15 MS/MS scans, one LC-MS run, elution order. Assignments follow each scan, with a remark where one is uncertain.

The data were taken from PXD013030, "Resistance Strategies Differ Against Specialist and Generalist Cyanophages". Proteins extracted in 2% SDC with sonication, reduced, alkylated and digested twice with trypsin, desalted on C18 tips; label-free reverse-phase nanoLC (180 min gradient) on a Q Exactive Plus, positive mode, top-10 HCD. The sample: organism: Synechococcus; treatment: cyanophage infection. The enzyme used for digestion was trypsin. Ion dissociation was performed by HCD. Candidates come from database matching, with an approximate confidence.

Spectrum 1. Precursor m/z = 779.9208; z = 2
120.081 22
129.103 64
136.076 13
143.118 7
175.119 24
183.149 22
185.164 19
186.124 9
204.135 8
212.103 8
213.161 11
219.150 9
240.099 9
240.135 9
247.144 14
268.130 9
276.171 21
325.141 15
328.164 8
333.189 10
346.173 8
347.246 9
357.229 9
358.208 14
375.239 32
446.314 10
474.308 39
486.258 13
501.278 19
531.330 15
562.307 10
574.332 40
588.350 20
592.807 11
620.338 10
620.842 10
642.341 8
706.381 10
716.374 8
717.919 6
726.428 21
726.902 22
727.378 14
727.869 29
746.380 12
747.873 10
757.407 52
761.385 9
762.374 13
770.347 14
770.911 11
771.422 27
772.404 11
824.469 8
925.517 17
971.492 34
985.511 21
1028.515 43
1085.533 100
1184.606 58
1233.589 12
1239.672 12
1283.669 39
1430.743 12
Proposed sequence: KFVVGGPQGDAGLTGR
Estimated probability: 99%
Lower-ranked matches: none in contention
Modifications: none
Precursor mass error: +0.5 ppm
Termini: one end was not made by the enzyme
Peak labels:
immonium F: 120.081
y1: 175.119
int(GGP): 212.103
int(FV-CO): 219.150
int(FV): 247.144
b2: 276.171
y3: 333.189
a3: 347.246
b3-H2O: 357.229
b3: 375.239
a4: 446.314
b4: 474.308
b5: 531.330
y6: 574.332
b6: 588.350
y13^2: 592.807
y14^2: 642.341
y8: 746.380
precursor-H2O^2: 770.911
y10: 971.492
b10: 985.511
y11: 1028.515
y12: 1085.533
y13: 1184.606
y14: 1283.669
y15: 1430.743

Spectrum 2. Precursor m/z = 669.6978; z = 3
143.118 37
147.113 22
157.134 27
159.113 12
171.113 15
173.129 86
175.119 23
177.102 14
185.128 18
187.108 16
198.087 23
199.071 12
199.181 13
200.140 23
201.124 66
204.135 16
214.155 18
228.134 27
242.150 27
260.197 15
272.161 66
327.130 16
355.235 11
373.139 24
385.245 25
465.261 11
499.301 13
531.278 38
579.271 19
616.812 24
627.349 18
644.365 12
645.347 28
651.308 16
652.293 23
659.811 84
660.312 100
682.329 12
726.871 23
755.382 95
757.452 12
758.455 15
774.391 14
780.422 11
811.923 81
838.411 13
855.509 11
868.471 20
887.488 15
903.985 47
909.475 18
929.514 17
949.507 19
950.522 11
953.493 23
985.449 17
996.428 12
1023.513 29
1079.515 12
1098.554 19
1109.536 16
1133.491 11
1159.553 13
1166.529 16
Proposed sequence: TVAIIGYGSQGH[Carbamidomethyl]AHALNLK
Estimated probability: 15%
Lower-ranked matches: TVAIIGYGSQGHAH[Carbamidomethyl]ALNLK - 15%; TVAIIGYGSQGHAHALNLK[Carbamidomethyl] - 5%; something else - 65%
The site of the modification is ambiguous.
Peak labels (best match):
y1: 147.113
a2: 173.129
b2: 201.124
y2: 260.197
b3: 272.161
int(AIIG): 355.235
b4: 385.245
y13^2: 726.871
y14^2: 755.382
y15^2: 811.923
y16^2: 868.471
y17^2: 903.985

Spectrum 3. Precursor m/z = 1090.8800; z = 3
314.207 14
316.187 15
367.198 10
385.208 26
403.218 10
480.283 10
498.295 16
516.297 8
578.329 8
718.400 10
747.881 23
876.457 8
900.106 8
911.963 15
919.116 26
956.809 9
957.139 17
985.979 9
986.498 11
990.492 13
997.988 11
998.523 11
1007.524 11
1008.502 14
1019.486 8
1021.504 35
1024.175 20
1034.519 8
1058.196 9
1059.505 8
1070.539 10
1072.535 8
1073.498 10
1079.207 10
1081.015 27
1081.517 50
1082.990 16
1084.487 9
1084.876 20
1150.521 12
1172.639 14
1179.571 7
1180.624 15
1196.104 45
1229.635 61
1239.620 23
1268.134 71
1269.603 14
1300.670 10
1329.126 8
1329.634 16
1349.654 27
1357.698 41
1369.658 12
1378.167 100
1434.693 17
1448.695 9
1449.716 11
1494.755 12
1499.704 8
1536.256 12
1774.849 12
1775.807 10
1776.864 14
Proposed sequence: VTTTIGYGSPNK[Carbamidomethyl]GDTAGVHGAPLGEDETVLTR
Estimated probability: 35%
Lower-ranked matches: something else - 65%
Peak labels:
int(TVL): 314.207
int(TTI): 316.187
b4-H2O: 385.208
b4: 403.218
b5-H2O: 498.295
b5: 516.297
y6: 718.400
y14^2: 747.881
y18^2: 911.963
b20^2: 985.979
y29^3: 990.492
y20^2: 997.988
y9: 1019.486
b21^2: 1021.504
y30^3: 1024.175
precursor-H2O^3: 1084.876
y23^2: 1196.104
y11: 1229.635
y24^2: 1239.620
y25^2: 1268.134
y12: 1300.670
y26^2: 1349.654
y13: 1357.698
y27-NH3^2: 1369.658
y27^2: 1378.167
y28^2: 1434.693
b14: 1448.695
y14: 1494.755
b18: 1776.864

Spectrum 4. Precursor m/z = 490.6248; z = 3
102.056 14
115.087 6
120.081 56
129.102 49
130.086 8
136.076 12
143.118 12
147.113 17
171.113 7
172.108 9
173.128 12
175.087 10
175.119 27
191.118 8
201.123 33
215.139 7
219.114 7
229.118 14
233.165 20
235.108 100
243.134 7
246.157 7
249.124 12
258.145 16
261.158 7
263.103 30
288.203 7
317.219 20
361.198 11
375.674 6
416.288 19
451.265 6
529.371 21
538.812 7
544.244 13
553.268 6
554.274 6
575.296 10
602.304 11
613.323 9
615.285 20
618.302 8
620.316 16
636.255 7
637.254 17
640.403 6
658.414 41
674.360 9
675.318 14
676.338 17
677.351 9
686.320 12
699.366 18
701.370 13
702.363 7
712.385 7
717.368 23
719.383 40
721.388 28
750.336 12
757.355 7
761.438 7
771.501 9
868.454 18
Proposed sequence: [Carbamidomethyl]-VKVGEEIEIVGIK
Estimated probability: 50%
Lower-ranked matches: VK[Carbamidomethyl]VGEEIEIVGIK - 15%; something else - 35%
The site of the modification is ambiguous.
Peak labels (best match):
immonium E: 102.056
a1: 129.102
y1-NH3: 130.086
y1: 147.113
y3: 317.219
y4: 416.288
y5: 529.371
y6-H2O: 640.403
y6: 658.414
b6: 699.366
y7: 771.501

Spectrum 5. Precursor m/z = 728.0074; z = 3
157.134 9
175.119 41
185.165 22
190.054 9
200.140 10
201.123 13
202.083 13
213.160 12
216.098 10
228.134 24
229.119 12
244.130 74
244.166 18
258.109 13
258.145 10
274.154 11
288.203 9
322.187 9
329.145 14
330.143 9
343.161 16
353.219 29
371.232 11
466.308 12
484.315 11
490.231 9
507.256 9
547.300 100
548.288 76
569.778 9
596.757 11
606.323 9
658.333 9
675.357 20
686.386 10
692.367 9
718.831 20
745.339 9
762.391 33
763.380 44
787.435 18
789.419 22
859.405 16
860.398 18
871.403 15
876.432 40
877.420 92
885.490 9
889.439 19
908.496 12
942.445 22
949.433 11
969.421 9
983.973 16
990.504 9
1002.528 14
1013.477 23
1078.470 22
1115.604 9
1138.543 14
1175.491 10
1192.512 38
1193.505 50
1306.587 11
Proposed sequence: GGLDFTKDDENIN[Deamidated]SQPFQR
Estimated probability: 80%
Lower-ranked matches: something else - 20%
Peak labels:
y1: 175.119
a3: 200.140
b3: 228.134
y4^2: 274.154
b4: 343.161
b5: 490.231
y4: 547.300
b11^2: 596.757
y5-NH3: 658.333
y5: 675.357
y6: 762.391
y7-H2O: 859.405
y7-NH3: 860.398
y7: 877.420
b9: 949.433
y8: 990.504
b10: 1078.470
b11-NH3: 1175.491
b11: 1192.512
b11 iso1: 1193.505

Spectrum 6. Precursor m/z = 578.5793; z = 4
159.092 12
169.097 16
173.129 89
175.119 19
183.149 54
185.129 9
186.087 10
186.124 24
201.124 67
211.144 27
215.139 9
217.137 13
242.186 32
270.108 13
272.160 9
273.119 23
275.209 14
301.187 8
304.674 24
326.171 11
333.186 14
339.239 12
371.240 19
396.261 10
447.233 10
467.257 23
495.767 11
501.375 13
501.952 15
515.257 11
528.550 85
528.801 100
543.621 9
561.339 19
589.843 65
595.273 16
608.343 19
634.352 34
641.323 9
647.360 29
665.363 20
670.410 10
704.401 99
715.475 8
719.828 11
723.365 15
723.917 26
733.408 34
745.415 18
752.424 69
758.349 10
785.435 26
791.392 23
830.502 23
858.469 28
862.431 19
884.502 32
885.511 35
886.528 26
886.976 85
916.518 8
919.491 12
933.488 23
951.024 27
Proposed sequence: LSPIKPGDPIDYK[Carbamidomethyl]DVDLLKK
Estimated probability: 65%
Lower-ranked matches: something else - 35%
Peak labels:
a2: 173.129
b2: 201.124
int(PGD): 270.108
y2: 275.209
int(DPI): 326.171
int(PIK): 339.239
int(IKPG): 396.261
y4: 501.375
y12^3: 501.952
y18^4: 528.550
y18^4 iso1: 528.801
y9^2: 589.843
int(PGDPID): 595.273
int(PIKPGD): 608.343
y16^3: 634.352
y10^2: 647.360
y18^3: 704.401
y6: 715.475
y19^3: 733.408
y12^2: 752.424
y7: 830.502
y15^2: 886.976
y16^2: 951.024

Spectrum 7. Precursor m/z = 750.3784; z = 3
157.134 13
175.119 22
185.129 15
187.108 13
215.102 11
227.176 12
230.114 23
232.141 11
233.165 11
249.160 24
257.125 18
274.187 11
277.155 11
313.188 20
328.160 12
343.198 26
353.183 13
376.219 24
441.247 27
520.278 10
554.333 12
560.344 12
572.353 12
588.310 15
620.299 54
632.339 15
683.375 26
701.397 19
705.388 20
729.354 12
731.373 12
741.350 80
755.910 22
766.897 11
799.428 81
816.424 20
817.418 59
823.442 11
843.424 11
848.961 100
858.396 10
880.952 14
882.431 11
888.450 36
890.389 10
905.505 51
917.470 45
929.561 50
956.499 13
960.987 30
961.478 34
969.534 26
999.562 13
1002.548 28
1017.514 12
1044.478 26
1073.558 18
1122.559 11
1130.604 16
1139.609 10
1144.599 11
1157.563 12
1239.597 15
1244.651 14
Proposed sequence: LYPANATTNSAAGVTDLDQIGR at M+1
Estimated probability: 80%
Lower-ranked matches: LYPANATTN[Deamidated]SAAGVTDLDQIGR - 5%
A deamidated peptide is hard to tell from a heavier isotope of the unmodified one.
Peak labels (best match):
y1: 175.119
y2: 232.141
a2: 249.160
b2: 277.155
y5: 588.310
y6: 701.397
b7: 731.373
y7: 816.424
y8: 917.470
y10: 1073.558
y11: 1144.599
b12-H2O: 1157.563

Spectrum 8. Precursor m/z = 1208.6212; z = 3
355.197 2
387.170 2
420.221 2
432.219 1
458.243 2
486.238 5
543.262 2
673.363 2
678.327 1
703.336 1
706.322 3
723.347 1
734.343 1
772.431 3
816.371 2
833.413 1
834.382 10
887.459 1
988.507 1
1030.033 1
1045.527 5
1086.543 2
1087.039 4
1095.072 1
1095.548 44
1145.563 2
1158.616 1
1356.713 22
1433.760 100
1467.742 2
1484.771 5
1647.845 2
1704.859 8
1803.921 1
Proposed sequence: FVQAGSEVSALLGRM[Oxidation]PSAVGYQPTLGTDVGALQER at M+3
Estimated probability: 85%
Lower-ranked matches: something else - 15%
Modifications: oxidation on M15
Peak labels:
int(PSAV): 355.197
y3: 432.219
b5-NH3: 486.238
y6: 673.363
y7: 772.431
y8: 887.459
y9: 988.507
y20^2: 1030.033
y10: 1045.527
y11: 1158.616
y13: 1356.713
y14-NH3: 1467.742
y14: 1484.771
y15: 1647.845
y16: 1704.859
y17: 1803.921

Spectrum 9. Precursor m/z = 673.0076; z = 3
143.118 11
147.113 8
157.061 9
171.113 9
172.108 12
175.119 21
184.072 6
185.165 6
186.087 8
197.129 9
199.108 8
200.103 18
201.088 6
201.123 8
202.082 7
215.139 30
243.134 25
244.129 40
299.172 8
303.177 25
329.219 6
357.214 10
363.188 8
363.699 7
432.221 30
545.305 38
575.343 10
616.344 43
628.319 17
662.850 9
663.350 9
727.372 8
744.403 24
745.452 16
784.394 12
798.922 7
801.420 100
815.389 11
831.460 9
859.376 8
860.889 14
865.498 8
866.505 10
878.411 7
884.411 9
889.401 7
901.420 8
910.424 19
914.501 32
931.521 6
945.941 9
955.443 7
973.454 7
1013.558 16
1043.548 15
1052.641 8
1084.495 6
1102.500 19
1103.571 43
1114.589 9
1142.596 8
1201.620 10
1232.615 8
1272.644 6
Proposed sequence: SGVIGDSGAASAELGQALEQR at M+1
Estimated probability: 99%
Lower-ranked matches: none in contention
Modifications: none
Peak labels:
int(IG-CO): 143.118
int(IG): 171.113
int(QA-CO): 172.108
y1: 175.119
int(GQ): 186.087
int(QA): 200.103
int(AE): 201.088
int(EL-CO): 215.139
int(EL): 243.134
b3: 244.129
int(LGQ): 299.172
y2: 303.177
a4: 329.219
b4: 357.214
y6-H2O^2: 363.699
y3: 432.221
y4: 545.305
y5: 616.344
y12-NH3^2: 628.319
y13-H2O^2: 663.350
y6-NH3: 727.372
y6: 744.403
y7-NH3: 784.394
y7: 801.420
b10: 815.389
b11-H2O: 884.411
y8: 914.501
b12-H2O: 955.443
b12: 973.454
y9: 1043.548
b13-H2O: 1084.495
b13: 1102.500
y10: 1114.589
y11: 1201.620
y12: 1272.644

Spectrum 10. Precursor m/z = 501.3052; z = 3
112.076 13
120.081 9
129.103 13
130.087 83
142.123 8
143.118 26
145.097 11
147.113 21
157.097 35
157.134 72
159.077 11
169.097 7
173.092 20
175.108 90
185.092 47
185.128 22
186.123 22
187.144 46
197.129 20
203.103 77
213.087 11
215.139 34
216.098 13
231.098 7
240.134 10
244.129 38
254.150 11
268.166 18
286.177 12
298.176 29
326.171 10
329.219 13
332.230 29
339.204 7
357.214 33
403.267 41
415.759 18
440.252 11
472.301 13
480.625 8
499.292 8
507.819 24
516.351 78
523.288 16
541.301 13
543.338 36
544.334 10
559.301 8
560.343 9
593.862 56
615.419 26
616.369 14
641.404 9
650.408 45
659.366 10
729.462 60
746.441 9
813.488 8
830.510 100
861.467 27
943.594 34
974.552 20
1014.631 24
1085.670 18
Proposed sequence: TTLTAAITNVLAK[Carbamidomethyl]K
Estimated probability: 90%
Lower-ranked matches: none in contention
Modifications: carbamidomethylation on K13
Precursor mass error: +4.1 ppm
Peak labels:
y1-H2O: 129.103
y1-NH3: 130.087
int(TA-CO): 145.097
y1: 147.113
int(AI-CO): 157.134
int(TA): 173.092
a2: 175.108
b2-H2O: 185.092
int(AI): 185.128
int(TL-CO): 187.144
int(TL-H2O): 197.129
b2: 203.103
int(TL): 215.139
int(TN): 216.098
int(TAA): 244.129
int(LTA-H2O): 268.166
int(LTA): 286.177
b3-H2O: 298.176
y2: 332.230
int(LTAA): 357.214
y3: 403.267
y7^2: 415.759
y8^2: 472.301
y9^2: 507.819
y4: 516.351
b6-H2O: 541.301
y10^2: 543.338
y11^2: 593.862
y5: 615.419
y12-H2O^2: 641.404
y12^2: 650.408
y6: 729.462
y7-NH3: 813.488
y7: 830.510
y8: 943.594
y9: 1014.631
y10: 1085.670

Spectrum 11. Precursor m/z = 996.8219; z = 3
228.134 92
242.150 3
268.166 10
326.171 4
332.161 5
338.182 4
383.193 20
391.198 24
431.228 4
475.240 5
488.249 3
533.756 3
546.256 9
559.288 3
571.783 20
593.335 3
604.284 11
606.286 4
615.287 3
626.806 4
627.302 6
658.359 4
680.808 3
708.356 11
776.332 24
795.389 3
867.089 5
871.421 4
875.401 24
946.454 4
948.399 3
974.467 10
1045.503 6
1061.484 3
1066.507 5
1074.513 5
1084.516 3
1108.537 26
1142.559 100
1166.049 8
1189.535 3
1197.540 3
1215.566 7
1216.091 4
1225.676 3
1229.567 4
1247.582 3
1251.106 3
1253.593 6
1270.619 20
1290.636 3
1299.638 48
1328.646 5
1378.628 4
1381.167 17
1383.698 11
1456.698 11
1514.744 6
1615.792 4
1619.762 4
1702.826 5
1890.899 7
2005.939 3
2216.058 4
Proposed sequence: [Carbamidomethyl]-GIYPAVDPLDSTSTMLQPAVVGDEHYR
Estimated probability: 70%
Lower-ranked matches: something else - 30%
Peak labels:
b2: 228.134
int(LQ): 242.150
int(PAV): 268.166
int(DPL): 326.171
int(YPA): 332.161
y2: 338.182
int(PAVD): 383.193
b3: 391.198
int(YPAV): 431.228
y3: 475.240
b4: 488.249
b5: 559.288
y10^2: 571.783
y4: 604.284
y11-H2O^2: 626.806
y11-NH3^2: 627.302
b6: 658.359
y6: 776.332
y7: 875.401
y8: 974.467
y9: 1045.503
y20^2: 1108.537
y10: 1142.559
y21^2: 1166.049
y23^2: 1251.106
y11-NH3: 1253.593
y11: 1270.619
y24^2: 1299.638
y25^2: 1381.167
y12: 1383.698
b14-H2O: 1456.698
y13: 1514.744
y14: 1615.792
y15: 1702.826
y17: 1890.899
y18: 2005.939
y20: 2216.058

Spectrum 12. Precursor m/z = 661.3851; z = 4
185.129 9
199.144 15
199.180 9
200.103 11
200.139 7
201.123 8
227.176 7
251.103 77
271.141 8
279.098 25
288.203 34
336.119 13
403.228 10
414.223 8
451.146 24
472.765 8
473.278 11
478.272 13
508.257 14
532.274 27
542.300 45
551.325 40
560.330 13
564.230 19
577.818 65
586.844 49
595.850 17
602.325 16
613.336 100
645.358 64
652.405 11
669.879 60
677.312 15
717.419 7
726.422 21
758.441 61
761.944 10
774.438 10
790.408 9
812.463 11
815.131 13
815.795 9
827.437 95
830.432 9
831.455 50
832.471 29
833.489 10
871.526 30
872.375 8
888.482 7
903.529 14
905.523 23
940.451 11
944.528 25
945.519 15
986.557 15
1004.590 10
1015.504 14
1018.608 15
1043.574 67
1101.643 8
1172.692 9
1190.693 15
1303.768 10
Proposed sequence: VVIAGHSLGALTALLAAGAKPQEGIGAR at M+1
Estimated probability: 99%
Lower-ranked matches: none in contention
Modifications: none
Peak labels:
int(IA): 185.129
b2: 199.144
int(LL-CO): 199.180
int(AAG): 200.103
int(AK): 200.139
int(SL): 201.123
int(LL): 227.176
int(AAGA): 271.141
y8^2: 414.223
y9^2: 478.272
y11^2: 542.300
b12-H2O^2: 551.325
b12^2: 560.330
y12^2: 577.818
b13-H2O^2: 586.844
b13^2: 595.850
y6: 602.325
y13^2: 613.336
y14^2: 669.879
y15-H2O^2: 717.419
y15^2: 726.422
y16^2: 761.944
y17^2: 812.463
y26^3: 815.131
y8: 827.437
b10: 905.523
b11: 1018.608
b13: 1190.693
b14: 1303.768

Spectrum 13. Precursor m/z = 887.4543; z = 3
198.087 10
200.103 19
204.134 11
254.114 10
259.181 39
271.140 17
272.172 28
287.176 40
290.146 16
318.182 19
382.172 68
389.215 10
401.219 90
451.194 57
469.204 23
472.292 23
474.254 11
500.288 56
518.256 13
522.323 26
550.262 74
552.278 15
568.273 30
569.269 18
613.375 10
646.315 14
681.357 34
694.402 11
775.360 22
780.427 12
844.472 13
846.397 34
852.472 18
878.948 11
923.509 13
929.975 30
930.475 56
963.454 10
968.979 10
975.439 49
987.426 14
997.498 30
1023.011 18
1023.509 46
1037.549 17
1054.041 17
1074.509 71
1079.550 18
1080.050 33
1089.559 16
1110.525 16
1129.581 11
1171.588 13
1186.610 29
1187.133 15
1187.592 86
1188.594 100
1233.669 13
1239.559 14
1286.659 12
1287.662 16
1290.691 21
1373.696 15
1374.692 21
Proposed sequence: none found

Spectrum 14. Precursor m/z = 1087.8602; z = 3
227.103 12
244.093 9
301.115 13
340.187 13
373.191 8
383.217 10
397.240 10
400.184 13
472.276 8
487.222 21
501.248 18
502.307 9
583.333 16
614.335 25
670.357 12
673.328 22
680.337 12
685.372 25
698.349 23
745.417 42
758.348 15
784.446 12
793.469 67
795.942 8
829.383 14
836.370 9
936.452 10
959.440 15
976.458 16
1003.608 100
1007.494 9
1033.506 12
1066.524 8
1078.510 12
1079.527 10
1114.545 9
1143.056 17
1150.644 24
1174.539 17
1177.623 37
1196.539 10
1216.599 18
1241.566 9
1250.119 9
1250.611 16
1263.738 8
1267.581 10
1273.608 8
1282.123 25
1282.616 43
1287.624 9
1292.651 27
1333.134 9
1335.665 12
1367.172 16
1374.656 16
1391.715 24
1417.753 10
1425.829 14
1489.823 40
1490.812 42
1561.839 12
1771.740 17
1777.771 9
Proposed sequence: VGAGDQGIMFGYAC[Carbamidomethyl]NETPELM[Oxidation]PLPISLAHR at M+1
Estimated probability: 99%
Lower-ranked matches: none in contention
Modifications: carbamidomethylation on C14 and oxidation on M21
Peak labels:
int(PE): 227.103
int(DQ): 244.093
int(GDQ): 301.115
int(PEL): 340.187
y3: 383.217
y7^2: 397.240
b5: 400.184
int(PELM[Oxidation]): 487.222
y9^2: 502.307
y5: 583.333
a8: 670.357
b8-H2O: 680.337
b8: 698.349
y13^2: 745.417
y7: 793.469
y14^2: 795.942
b9: 829.383
b10-NH3: 959.440
b10: 976.458
y9: 1003.608
y19^2: 1114.545
y20^2: 1143.056
y10: 1150.644
b12: 1196.539
y21^2: 1216.599
y22-CH4SO^2: 1250.119
y22-CH4SO^2 iso1: 1250.611
y11: 1263.738
b13: 1267.581
y22-NH3^2: 1273.608
y22^2: 1282.123
y22^2 iso1: 1282.616
y24^2: 1367.172
y13-CH4SO: 1425.829
y13: 1489.823
b17: 1771.740

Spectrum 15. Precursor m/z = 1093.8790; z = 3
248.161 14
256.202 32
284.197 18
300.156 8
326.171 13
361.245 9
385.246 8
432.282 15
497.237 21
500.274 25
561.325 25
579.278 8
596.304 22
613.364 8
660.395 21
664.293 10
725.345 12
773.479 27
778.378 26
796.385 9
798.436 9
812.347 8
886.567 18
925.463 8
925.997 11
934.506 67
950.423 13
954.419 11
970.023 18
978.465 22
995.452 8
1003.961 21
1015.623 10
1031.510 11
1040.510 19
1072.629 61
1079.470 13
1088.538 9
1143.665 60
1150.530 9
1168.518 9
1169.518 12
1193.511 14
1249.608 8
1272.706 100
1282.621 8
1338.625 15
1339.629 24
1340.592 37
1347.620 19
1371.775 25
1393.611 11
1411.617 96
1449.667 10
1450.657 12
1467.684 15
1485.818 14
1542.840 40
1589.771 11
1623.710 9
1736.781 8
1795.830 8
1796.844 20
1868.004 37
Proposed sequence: AKGM[Oxidation]STSVGDEGGFAPDLGNVEAGEILVEAITK at M+1
Estimated probability: 99%
Lower-ranked matches: none in contention
Modifications: oxidation on M4
Peak labels:
y2: 248.161
int(VEA): 300.156
int(PDL): 326.171
y3: 361.245
y4: 432.282
int(PDLGN): 497.237
y5: 561.325
int(PDLGNV): 596.304
y6: 660.395
y7: 773.479
b8: 778.378
b17^2: 812.347
y8: 886.567
y18-NH3^2: 925.997
y18^2: 934.506
b10: 950.423
b20^2: 954.419
y19^2: 970.023
b21-NH3^2: 995.452
b21^2: 1003.961
y10: 1072.629
b11: 1079.470
y11: 1143.665
b13: 1193.511
y12: 1272.706
b14: 1340.592
b15-CH4SO: 1347.620
y13: 1371.775
b15-H2O: 1393.611
b15: 1411.617
y14: 1485.818
y15: 1542.840
b17: 1623.710
b18: 1736.781
y18: 1868.004